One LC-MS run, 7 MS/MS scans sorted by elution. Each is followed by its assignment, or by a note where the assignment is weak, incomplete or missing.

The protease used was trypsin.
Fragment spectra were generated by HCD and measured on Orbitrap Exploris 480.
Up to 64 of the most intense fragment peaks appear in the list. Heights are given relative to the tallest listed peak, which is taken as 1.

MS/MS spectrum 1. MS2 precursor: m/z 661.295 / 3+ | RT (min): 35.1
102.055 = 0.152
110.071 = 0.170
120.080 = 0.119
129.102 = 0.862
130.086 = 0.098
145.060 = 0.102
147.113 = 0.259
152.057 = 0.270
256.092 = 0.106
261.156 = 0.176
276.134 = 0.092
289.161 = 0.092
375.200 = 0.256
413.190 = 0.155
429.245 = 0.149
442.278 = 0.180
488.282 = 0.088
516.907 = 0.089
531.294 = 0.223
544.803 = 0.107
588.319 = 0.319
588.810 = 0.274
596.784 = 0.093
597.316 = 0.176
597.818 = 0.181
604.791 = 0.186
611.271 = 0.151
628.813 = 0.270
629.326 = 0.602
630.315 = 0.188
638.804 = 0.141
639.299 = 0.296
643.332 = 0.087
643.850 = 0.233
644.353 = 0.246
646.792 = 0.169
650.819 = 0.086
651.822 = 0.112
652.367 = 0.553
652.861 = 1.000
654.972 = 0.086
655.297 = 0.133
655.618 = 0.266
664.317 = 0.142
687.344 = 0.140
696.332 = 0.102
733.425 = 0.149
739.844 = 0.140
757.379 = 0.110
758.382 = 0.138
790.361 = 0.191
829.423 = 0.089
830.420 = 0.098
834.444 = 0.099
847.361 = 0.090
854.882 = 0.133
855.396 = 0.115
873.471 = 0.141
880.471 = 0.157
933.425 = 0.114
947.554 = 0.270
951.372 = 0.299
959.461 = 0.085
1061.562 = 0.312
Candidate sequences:
1. GSEETSVAAAKPSEDNDM[+15.9949]K - 99%
What each peak is:
102.055 = 0.152 [imm E]
110.071 = 0.170 [n/a]
120.080 = 0.119 [n/a]
129.102 = 0.862 [y1-H2O]
130.086 = 0.098 [y1-NH3]
145.060 = 0.102 [b2]
147.113 = 0.259 [y1]
152.057 = 0.270 [n/a]
256.092 = 0.106 [b3-H2O]
261.156 = 0.176 [n/a]
276.134 = 0.092 [n/a]
289.161 = 0.092 [n/a]
375.200 = 0.256 [n/a]
413.190 = 0.155 [n/a]
429.245 = 0.149 [n/a]
442.278 = 0.180 [n/a]
488.282 = 0.088 [n/a]
516.907 = 0.089 [n/a]
531.294 = 0.223 [n/a]
544.803 = 0.107 [n/a]
588.319 = 0.319 [n/a]
588.810 = 0.274 [n/a]
596.784 = 0.093 [n/a]
597.316 = 0.176 [n/a]
597.818 = 0.181 [n/a]
604.791 = 0.186 [n/a]
611.271 = 0.151 [y11++]
628.813 = 0.270 [n/a]
629.326 = 0.602 [n/a]
630.315 = 0.188 [n/a]
638.804 = 0.141 [n/a]
639.299 = 0.296 [n/a]
643.332 = 0.087 [n/a]
643.850 = 0.233 [n/a]
644.353 = 0.246 [n/a]
646.792 = 0.169 [y12++]
650.819 = 0.086 [n/a]
651.822 = 0.112 [n/a]
652.367 = 0.553 [n/a]
652.861 = 1.000 [n/a]
654.972 = 0.086 [n/a]
655.297 = 0.133 [prec-H2O+++]
655.618 = 0.266 [prec-NH3+++]
664.317 = 0.142 [n/a]
687.344 = 0.140 [n/a]
696.332 = 0.102 [y13++]
733.425 = 0.149 [n/a]
739.844 = 0.140 [y14++]
757.379 = 0.110 [n/a]
758.382 = 0.138 [n/a]
790.361 = 0.191 [y15++]
829.423 = 0.089 [n/a]
830.420 = 0.098 [n/a]
834.444 = 0.099 [n/a]
847.361 = 0.090 [n/a]
854.882 = 0.133 [y16++]
855.396 = 0.115 [n/a]
873.471 = 0.141 [n/a]
880.471 = 0.157 [n/a]
933.425 = 0.114 [n/a]
947.554 = 0.270 [n/a]
951.372 = 0.299 [y8]
959.461 = 0.085 [n/a]
1061.562 = 0.312 [n/a]

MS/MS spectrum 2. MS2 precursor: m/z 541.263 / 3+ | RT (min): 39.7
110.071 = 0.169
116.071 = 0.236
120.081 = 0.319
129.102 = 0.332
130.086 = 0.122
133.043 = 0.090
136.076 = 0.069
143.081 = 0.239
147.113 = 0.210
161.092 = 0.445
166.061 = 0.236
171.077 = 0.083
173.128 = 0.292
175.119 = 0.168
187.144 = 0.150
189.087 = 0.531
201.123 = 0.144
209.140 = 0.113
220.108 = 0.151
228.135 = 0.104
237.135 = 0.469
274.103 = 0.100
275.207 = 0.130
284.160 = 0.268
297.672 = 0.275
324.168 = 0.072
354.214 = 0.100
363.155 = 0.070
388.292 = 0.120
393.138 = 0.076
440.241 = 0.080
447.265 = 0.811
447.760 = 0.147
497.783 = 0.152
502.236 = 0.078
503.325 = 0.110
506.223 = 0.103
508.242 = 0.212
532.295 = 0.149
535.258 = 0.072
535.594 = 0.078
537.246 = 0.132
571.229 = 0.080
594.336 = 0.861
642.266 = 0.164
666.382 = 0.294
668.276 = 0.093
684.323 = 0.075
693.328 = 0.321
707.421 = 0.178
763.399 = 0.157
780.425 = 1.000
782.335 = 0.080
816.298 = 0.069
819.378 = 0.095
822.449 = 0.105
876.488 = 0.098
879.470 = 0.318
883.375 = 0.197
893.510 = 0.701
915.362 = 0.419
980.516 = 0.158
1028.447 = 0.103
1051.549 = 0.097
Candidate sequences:
1. VHSSC[+57.0215]ATGDIFGSKR - 99%
What each peak is:
110.071 = 0.169 [imm H]
116.071 = 0.236 [n/a]
120.081 = 0.319 [imm F]
129.102 = 0.332 [n/a]
130.086 = 0.122 [n/a]
133.043 = 0.090 [imm C(cam)]
136.076 = 0.069 [n/a]
143.081 = 0.239 [n/a]
147.113 = 0.210 [n/a]
161.092 = 0.445 [n/a]
166.061 = 0.236 [n/a]
171.077 = 0.083 [n/a]
173.128 = 0.292 [n/a]
175.119 = 0.168 [y1]
187.144 = 0.150 [n/a]
189.087 = 0.531 [n/a]
201.123 = 0.144 [n/a]
209.140 = 0.113 [a2]
220.108 = 0.151 [n/a]
228.135 = 0.104 [n/a]
237.135 = 0.469 [b2]
274.103 = 0.100 [int(TGD)]
275.207 = 0.130 [n/a]
284.160 = 0.268 [n/a]
297.672 = 0.275 [y5++]
324.168 = 0.072 [b3]
354.214 = 0.100 [y6++]
363.155 = 0.070 [b7-H2O++]
388.292 = 0.120 [n/a]
393.138 = 0.076 [n/a]
440.241 = 0.080 [y8++]
447.265 = 0.811 [y4]
447.760 = 0.147 [n/a]
497.783 = 0.152 [n/a]
502.236 = 0.078 [n/a]
503.325 = 0.110 [n/a]
506.223 = 0.103 [n/a]
508.242 = 0.212 [y14+++]
532.295 = 0.149 [n/a]
535.258 = 0.072 [prec-H2O+++]
535.594 = 0.078 [prec-NH3+++]
537.246 = 0.132 [n/a]
571.229 = 0.080 [b5]
594.336 = 0.861 [y5]
642.266 = 0.164 [b6]
666.382 = 0.294 [n/a]
668.276 = 0.093 [n/a]
684.323 = 0.075 [y13-H2O++]
693.328 = 0.321 [y13++]
707.421 = 0.178 [y6]
763.399 = 0.157 [n/a]
780.425 = 1.000 [n/a]
782.335 = 0.080 [n/a]
816.298 = 0.069 [n/a]
819.378 = 0.095 [n/a]
822.449 = 0.105 [y7]
876.488 = 0.098 [n/a]
879.470 = 0.318 [y8]
883.375 = 0.197 [n/a]
893.510 = 0.701 [n/a]
915.362 = 0.419 [b9]
980.516 = 0.158 [y9]
1028.447 = 0.103 [b10]
1051.549 = 0.097 [y10]
Looks chimeric with: STINYDLKK (2+, m/z 541.30): 147.113 (y1) | 189.087 (b2) | 275.207 (y2) | 388.292 (y3) | 666.382 (y5) | 780.425 (y6) | 893.510 (y7)

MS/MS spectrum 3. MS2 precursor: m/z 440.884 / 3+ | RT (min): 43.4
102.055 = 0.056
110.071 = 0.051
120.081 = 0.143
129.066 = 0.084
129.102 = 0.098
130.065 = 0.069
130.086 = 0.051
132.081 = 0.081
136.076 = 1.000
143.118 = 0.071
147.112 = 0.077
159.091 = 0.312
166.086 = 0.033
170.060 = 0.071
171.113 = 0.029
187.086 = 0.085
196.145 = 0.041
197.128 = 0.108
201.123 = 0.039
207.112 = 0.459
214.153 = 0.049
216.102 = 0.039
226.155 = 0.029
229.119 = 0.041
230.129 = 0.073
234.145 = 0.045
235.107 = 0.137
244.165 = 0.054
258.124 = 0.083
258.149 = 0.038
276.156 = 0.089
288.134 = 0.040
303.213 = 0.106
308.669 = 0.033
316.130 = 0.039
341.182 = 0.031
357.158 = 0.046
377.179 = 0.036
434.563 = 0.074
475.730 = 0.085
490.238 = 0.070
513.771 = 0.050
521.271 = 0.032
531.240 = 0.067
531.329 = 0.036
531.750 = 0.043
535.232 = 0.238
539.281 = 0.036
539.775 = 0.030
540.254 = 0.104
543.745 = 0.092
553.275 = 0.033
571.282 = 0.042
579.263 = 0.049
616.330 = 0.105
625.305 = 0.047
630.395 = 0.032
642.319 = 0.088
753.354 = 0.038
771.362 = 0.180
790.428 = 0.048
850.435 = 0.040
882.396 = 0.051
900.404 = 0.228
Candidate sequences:
1. AGIEC[+57.0215]C[+57.0215]VIDKR - 90%
What each peak is:
102.055 = 0.056 [imm E]
110.071 = 0.051 [n/a]
120.081 = 0.143 [n/a]
129.066 = 0.084 [b2]
129.102 = 0.098 [n/a]
130.065 = 0.069 [n/a]
130.086 = 0.051 [n/a]
132.081 = 0.081 [n/a]
136.076 = 1.000 [n/a]
143.118 = 0.071 [n/a]
147.112 = 0.077 [n/a]
159.091 = 0.312 [n/a]
166.086 = 0.033 [n/a]
170.060 = 0.071 [n/a]
171.113 = 0.029 [n/a]
187.086 = 0.085 [n/a]
196.145 = 0.041 [n/a]
197.128 = 0.108 [n/a]
201.123 = 0.039 [n/a]
207.112 = 0.459 [n/a]
214.153 = 0.049 [a3]
216.102 = 0.039 [n/a]
226.155 = 0.029 [n/a]
229.119 = 0.041 [n/a]
230.129 = 0.073 [n/a]
234.145 = 0.045 [n/a]
235.107 = 0.137 [n/a]
244.165 = 0.054 [n/a]
258.124 = 0.083 [n/a]
258.149 = 0.038 [n/a]
276.156 = 0.089 [n/a]
288.134 = 0.040 [n/a]
303.213 = 0.106 [y2]
308.669 = 0.033 [n/a]
316.130 = 0.039 [n/a]
341.182 = 0.031 [n/a]
357.158 = 0.046 [n/a]
377.179 = 0.036 [n/a]
434.563 = 0.074 [n/a]
475.730 = 0.085 [y7++]
490.238 = 0.070 [n/a]
513.771 = 0.050 [n/a]
521.271 = 0.032 [n/a]
531.240 = 0.067 [y8-H2O++]
531.329 = 0.036 [y4]
531.750 = 0.043 [n/a]
535.232 = 0.238 [n/a]
539.281 = 0.036 [n/a]
539.775 = 0.030 [n/a]
540.254 = 0.104 [y8++]
543.745 = 0.092 [n/a]
553.275 = 0.033 [n/a]
571.282 = 0.042 [n/a]
579.263 = 0.049 [n/a]
616.330 = 0.105 [n/a]
625.305 = 0.047 [y10++]
630.395 = 0.032 [y5]
642.319 = 0.088 [n/a]
753.354 = 0.038 [n/a]
771.362 = 0.180 [n/a]
790.428 = 0.048 [y6]
850.435 = 0.040 [n/a]
882.396 = 0.051 [n/a]
900.404 = 0.228 [n/a]
Looks chimeric with: YAWEEAEHASK (3+, m/z 440.87): 147.112 (y1) | 234.145 (y2) | 235.107 (b2) | 571.282 (y5) | 642.319 (y6) | 771.362 (y7) | 900.404 (y8)

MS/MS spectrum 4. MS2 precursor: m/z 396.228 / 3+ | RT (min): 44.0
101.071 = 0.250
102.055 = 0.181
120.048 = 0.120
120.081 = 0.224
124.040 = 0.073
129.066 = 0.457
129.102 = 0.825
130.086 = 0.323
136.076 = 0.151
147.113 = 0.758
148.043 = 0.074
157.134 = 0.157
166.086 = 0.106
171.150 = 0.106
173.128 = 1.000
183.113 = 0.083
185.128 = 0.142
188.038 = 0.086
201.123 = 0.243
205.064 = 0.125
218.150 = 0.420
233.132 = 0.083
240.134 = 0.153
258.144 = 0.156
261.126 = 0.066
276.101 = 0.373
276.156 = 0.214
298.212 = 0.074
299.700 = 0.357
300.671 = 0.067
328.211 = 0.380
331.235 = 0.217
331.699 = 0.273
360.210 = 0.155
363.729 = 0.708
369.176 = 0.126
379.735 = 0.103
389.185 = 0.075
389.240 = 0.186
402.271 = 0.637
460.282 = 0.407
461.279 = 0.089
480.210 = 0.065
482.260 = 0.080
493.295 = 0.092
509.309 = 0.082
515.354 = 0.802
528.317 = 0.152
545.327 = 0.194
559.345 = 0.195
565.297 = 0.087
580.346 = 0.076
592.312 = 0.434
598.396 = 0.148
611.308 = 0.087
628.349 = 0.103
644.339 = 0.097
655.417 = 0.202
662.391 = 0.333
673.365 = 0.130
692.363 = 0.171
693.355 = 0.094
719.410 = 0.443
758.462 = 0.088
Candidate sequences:
1. QKEIEVAIEK - 80%
2. EKEIQVAIEK - 15%
What each peak is, taking the likeliest candidate:
101.071 = 0.250 [a1]
102.055 = 0.181 [imm E]
120.048 = 0.120 [n/a]
120.081 = 0.224 [b2-H2O++]
124.040 = 0.073 [n/a]
129.066 = 0.457 [n/a]
129.102 = 0.825 [y1-H2O]
130.086 = 0.323 [y1-NH3]
136.076 = 0.151 [n/a]
147.113 = 0.758 [y1]
148.043 = 0.074 [n/a]
157.134 = 0.157 [n/a]
166.086 = 0.106 [n/a]
171.150 = 0.106 [n/a]
173.128 = 1.000 [n/a]
183.113 = 0.083 [n/a]
185.128 = 0.142 [n/a]
188.038 = 0.086 [n/a]
201.123 = 0.243 [n/a]
205.064 = 0.125 [n/a]
218.150 = 0.420 [n/a]
233.132 = 0.083 [n/a]
240.134 = 0.153 [b2-NH3]
258.144 = 0.156 [y2-H2O]
261.126 = 0.066 [n/a]
276.101 = 0.373 [n/a]
276.156 = 0.214 [y2]
298.212 = 0.074 [n/a]
299.700 = 0.357 [n/a]
300.671 = 0.067 [n/a]
328.211 = 0.380 [n/a]
331.235 = 0.217 [n/a]
331.699 = 0.273 [n/a]
360.210 = 0.155 [n/a]
363.729 = 0.708 [n/a]
369.176 = 0.126 [b3-NH3]
379.735 = 0.103 [n/a]
389.185 = 0.075 [n/a]
389.240 = 0.186 [y3]
402.271 = 0.637 [n/a]
460.282 = 0.407 [y4]
461.279 = 0.089 [n/a]
480.210 = 0.065 [n/a]
482.260 = 0.080 [b4-NH3]
493.295 = 0.092 [n/a]
509.309 = 0.082 [n/a]
515.354 = 0.802 [n/a]
528.317 = 0.152 [n/a]
545.327 = 0.194 [n/a]
559.345 = 0.195 [y5]
565.297 = 0.087 [n/a]
580.346 = 0.076 [n/a]
592.312 = 0.434 [n/a]
598.396 = 0.148 [n/a]
611.308 = 0.087 [b5-NH3]
628.349 = 0.103 [n/a]
644.339 = 0.097 [n/a]
655.417 = 0.202 [n/a]
662.391 = 0.333 [n/a]
673.365 = 0.130 [n/a]
692.363 = 0.171 [n/a]
693.355 = 0.094 [n/a]
719.410 = 0.443 [n/a]
758.462 = 0.088 [n/a]

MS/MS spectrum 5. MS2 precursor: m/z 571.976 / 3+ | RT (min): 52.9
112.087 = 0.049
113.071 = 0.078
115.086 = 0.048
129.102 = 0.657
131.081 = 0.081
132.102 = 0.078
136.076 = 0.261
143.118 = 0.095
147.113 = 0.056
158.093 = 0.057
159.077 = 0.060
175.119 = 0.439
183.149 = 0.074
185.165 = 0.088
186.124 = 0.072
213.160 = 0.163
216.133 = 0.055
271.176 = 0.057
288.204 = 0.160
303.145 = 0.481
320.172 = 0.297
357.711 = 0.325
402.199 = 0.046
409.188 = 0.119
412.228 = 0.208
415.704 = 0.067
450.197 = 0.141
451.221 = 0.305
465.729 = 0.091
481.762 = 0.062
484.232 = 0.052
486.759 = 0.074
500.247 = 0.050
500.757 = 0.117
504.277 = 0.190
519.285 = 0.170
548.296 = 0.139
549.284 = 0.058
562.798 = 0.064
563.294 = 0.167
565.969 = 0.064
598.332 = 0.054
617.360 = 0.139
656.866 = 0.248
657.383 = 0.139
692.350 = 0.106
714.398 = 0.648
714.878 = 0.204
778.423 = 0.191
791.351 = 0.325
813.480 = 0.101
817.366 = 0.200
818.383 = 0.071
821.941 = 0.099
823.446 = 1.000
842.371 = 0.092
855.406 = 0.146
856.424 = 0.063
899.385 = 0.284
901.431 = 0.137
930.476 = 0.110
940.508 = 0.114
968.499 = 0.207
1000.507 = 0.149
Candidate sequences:
1. ASKDERVDVPLSELR - 99%
What each peak is:
112.087 = 0.049 [imm R-NH3]
113.071 = 0.078 [n/a]
115.086 = 0.048 [n/a]
129.102 = 0.657 [n/a]
131.081 = 0.081 [a2]
132.102 = 0.078 [n/a]
136.076 = 0.261 [n/a]
143.118 = 0.095 [n/a]
147.113 = 0.056 [n/a]
158.093 = 0.057 [y1-NH3]
159.077 = 0.060 [b2]
175.119 = 0.439 [y1]
183.149 = 0.074 [n/a]
185.165 = 0.088 [n/a]
186.124 = 0.072 [n/a]
213.160 = 0.163 [n/a]
216.133 = 0.055 [n/a]
271.176 = 0.057 [y2-NH3]
288.204 = 0.160 [y2]
303.145 = 0.481 [n/a]
320.172 = 0.297 [n/a]
357.711 = 0.325 [y6++]
402.199 = 0.046 [b4]
409.188 = 0.119 [n/a]
412.228 = 0.208 [n/a]
415.704 = 0.067 [n/a]
450.197 = 0.141 [n/a]
451.221 = 0.305 [b8++]
465.729 = 0.091 [n/a]
481.762 = 0.062 [n/a]
484.232 = 0.052 [n/a]
486.759 = 0.074 [n/a]
500.247 = 0.050 [int(DERV)]
500.757 = 0.117 [b9++]
504.277 = 0.190 [y4]
519.285 = 0.170 [y13+++]
548.296 = 0.139 [y14+++]
549.284 = 0.058 [b10++]
562.798 = 0.064 [n/a]
563.294 = 0.167 [n/a]
565.969 = 0.064 [prec-H2O+++]
598.332 = 0.054 [n/a]
617.360 = 0.139 [y5]
656.866 = 0.248 [y11++]
657.383 = 0.139 [n/a]
692.350 = 0.106 [n/a]
714.398 = 0.648 [n/a]
714.878 = 0.204 [n/a]
778.423 = 0.191 [y13++]
791.351 = 0.325 [n/a]
813.480 = 0.101 [y7]
817.366 = 0.200 [n/a]
818.383 = 0.071 [n/a]
821.941 = 0.099 [y14++]
823.446 = 1.000 [n/a]
842.371 = 0.092 [n/a]
855.406 = 0.146 [n/a]
856.424 = 0.063 [n/a]
899.385 = 0.284 [n/a]
901.431 = 0.137 [b8]
930.476 = 0.110 [n/a]
940.508 = 0.114 [n/a]
968.499 = 0.207 [n/a]
1000.507 = 0.149 [b9]
Looks chimeric with: YRPQFYLR (2+, m/z 571.81): 320.172 (b2) | 598.332 (y4) | 692.350 (b5) | 823.446 (y6) | 968.499 (b7)

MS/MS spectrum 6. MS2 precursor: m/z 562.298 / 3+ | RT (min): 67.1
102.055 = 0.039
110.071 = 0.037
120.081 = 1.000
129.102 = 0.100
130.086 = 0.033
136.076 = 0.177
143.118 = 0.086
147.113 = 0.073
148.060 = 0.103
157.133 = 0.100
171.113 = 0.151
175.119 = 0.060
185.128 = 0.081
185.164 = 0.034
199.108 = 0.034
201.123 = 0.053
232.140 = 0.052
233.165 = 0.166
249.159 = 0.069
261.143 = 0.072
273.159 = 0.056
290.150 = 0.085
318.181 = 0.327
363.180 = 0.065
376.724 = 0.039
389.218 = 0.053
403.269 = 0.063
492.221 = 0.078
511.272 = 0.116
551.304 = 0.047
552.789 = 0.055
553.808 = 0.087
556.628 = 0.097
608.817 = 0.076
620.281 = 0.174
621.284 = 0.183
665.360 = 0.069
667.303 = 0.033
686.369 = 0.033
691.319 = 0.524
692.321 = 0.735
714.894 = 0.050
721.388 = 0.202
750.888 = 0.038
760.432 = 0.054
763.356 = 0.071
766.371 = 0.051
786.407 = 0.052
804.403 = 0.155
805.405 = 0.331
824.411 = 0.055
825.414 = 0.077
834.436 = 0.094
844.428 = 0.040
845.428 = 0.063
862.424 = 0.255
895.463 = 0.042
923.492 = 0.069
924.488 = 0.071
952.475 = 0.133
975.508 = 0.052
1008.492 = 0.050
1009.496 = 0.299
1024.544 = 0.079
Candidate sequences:
1. IAEAYLTYAEASVRK - 90%
What each peak is:
102.055 = 0.039 [imm E]
110.071 = 0.037 [n/a]
120.081 = 1.000 [n/a]
129.102 = 0.100 [y1-H2O]
130.086 = 0.033 [y1-NH3]
136.076 = 0.177 [imm Y]
143.118 = 0.086 [n/a]
147.113 = 0.073 [y1]
148.060 = 0.103 [n/a]
157.133 = 0.100 [a2]
171.113 = 0.151 [n/a]
175.119 = 0.060 [n/a]
185.128 = 0.081 [b2]
185.164 = 0.034 [n/a]
199.108 = 0.034 [n/a]
201.123 = 0.053 [n/a]
232.140 = 0.052 [n/a]
233.165 = 0.166 [n/a]
249.159 = 0.069 [n/a]
261.143 = 0.072 [n/a]
273.159 = 0.056 [n/a]
290.150 = 0.085 [n/a]
318.181 = 0.327 [n/a]
363.180 = 0.065 [n/a]
376.724 = 0.039 [n/a]
389.218 = 0.053 [n/a]
403.269 = 0.063 [n/a]
492.221 = 0.078 [n/a]
511.272 = 0.116 [n/a]
551.304 = 0.047 [n/a]
552.789 = 0.055 [n/a]
553.808 = 0.087 [n/a]
556.628 = 0.097 [prec-NH3+++]
608.817 = 0.076 [n/a]
620.281 = 0.174 [n/a]
621.284 = 0.183 [n/a]
665.360 = 0.069 [n/a]
667.303 = 0.033 [n/a]
686.369 = 0.033 [y12++]
691.319 = 0.524 [n/a]
692.321 = 0.735 [n/a]
714.894 = 0.050 [n/a]
721.388 = 0.202 [n/a]
750.888 = 0.038 [y13++]
760.432 = 0.054 [y7]
763.356 = 0.071 [n/a]
766.371 = 0.051 [n/a]
786.407 = 0.052 [y14++]
804.403 = 0.155 [n/a]
805.405 = 0.331 [n/a]
824.411 = 0.055 [n/a]
825.414 = 0.077 [n/a]
834.436 = 0.094 [n/a]
844.428 = 0.040 [n/a]
845.428 = 0.063 [n/a]
862.424 = 0.255 [n/a]
895.463 = 0.042 [n/a]
923.492 = 0.069 [y8]
924.488 = 0.071 [y8 M+1]
952.475 = 0.133 [n/a]
975.508 = 0.052 [n/a]
1008.492 = 0.050 [n/a]
1009.496 = 0.299 [n/a]
1024.544 = 0.079 [y9]

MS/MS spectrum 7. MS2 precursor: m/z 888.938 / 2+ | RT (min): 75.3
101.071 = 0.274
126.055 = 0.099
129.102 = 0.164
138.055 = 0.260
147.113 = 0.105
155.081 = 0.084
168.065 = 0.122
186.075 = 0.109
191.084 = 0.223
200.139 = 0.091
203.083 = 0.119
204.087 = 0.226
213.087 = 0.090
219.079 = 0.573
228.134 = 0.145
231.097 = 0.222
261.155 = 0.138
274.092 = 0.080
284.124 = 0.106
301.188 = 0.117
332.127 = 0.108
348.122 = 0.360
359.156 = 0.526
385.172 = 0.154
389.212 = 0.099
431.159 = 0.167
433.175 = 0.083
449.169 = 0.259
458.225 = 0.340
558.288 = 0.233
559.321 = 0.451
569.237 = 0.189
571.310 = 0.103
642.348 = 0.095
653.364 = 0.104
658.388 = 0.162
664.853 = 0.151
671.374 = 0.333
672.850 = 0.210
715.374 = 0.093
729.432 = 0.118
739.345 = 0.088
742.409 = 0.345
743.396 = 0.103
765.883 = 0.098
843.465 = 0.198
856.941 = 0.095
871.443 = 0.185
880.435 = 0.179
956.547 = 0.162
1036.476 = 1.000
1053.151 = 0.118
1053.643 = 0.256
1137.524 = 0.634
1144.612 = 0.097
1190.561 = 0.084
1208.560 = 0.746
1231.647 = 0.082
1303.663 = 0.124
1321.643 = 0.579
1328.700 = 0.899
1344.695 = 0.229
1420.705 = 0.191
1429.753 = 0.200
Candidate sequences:
1. M[+15.9949]AETPSGMLNAVGLQNK - 99%
What each peak is:
101.071 = 0.274 [imm Q]
126.055 = 0.099 [n/a]
129.102 = 0.164 [y1-H2O]
138.055 = 0.260 [n/a]
147.113 = 0.105 [y1]
155.081 = 0.084 [b2-CH4SO]
168.065 = 0.122 [n/a]
186.075 = 0.109 [n/a]
191.084 = 0.223 [a2]
200.139 = 0.091 [n/a]
203.083 = 0.119 [n/a]
204.087 = 0.226 [n/a]
213.087 = 0.090 [n/a]
219.079 = 0.573 [b2]
228.134 = 0.145 [int(AVG)]
231.097 = 0.222 [n/a]
261.155 = 0.138 [y2]
274.092 = 0.080 [n/a]
284.124 = 0.106 [b3-CH4SO]
301.188 = 0.117 [n/a]
332.127 = 0.108 [n/a]
348.122 = 0.360 [b3]
359.156 = 0.526 [n/a]
385.172 = 0.154 [b4-CH4SO]
389.212 = 0.099 [y3]
431.159 = 0.167 [b4-H2O]
433.175 = 0.083 [n/a]
449.169 = 0.259 [b4]
458.225 = 0.340 [n/a]
558.288 = 0.233 [n/a]
559.321 = 0.451 [y5]
569.237 = 0.189 [n/a]
571.310 = 0.103 [n/a]
642.348 = 0.095 [n/a]
653.364 = 0.104 [n/a]
658.388 = 0.162 [y6]
664.853 = 0.151 [y13++]
671.374 = 0.333 [n/a]
672.850 = 0.210 [n/a]
715.374 = 0.093 [y14++]
729.432 = 0.118 [y7]
739.345 = 0.088 [n/a]
742.409 = 0.345 [n/a]
743.396 = 0.103 [n/a]
765.883 = 0.098 [n/a]
843.465 = 0.198 [y8]
856.941 = 0.095 [n/a]
871.443 = 0.185 [n/a]
880.435 = 0.179 [n/a]
956.547 = 0.162 [y9]
1036.476 = 1.000 [n/a]
1053.151 = 0.118 [n/a]
1053.643 = 0.256 [n/a]
1137.524 = 0.634 [n/a]
1144.612 = 0.097 [y11]
1190.561 = 0.084 [n/a]
1208.560 = 0.746 [n/a]
1231.647 = 0.082 [y12]
1303.663 = 0.124 [n/a]
1321.643 = 0.579 [n/a]
1328.700 = 0.899 [y13]
1344.695 = 0.229 [n/a]
1420.705 = 0.191 [n/a]
1429.753 = 0.200 [y14]